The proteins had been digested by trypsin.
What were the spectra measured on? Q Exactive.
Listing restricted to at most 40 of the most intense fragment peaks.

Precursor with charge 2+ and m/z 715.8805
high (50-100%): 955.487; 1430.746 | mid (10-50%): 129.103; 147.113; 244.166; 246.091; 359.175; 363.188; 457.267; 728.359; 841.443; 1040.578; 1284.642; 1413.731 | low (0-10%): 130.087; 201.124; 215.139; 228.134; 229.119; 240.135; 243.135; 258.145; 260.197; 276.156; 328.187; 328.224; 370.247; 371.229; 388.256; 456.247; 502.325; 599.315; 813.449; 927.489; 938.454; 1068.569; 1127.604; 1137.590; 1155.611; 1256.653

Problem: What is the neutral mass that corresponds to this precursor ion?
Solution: Neutral mass: 1429.746 Da; formula: (m/z − 1.00728) × 2.

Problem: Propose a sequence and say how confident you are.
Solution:
  RAELEQ[+0.9840]LNISEK 98%

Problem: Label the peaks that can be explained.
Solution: 1430.746 (prec), 955.487 (b8), 728.359 (b6), 1040.578 (a9), 129.103 (y1-H2O), 841.443 (b7), 147.113 (y1), 1284.642 (b11), 363.188 (y3), 1256.653 (a11), 1068.569 (b9), 258.145 (y2-H2O), 599.315 (b5), 130.087 (y1-NH3), 228.134 (internal LN), 1155.611 (b10), 1127.604 (a10), 1137.590 (b10-H2O), 276.156 (y2), 813.449 (a7), 243.135 (internal EL), 938.454 (b8-NH3), 215.139 (internal EL-CO), 927.489 (a8), 201.124 (internal IS)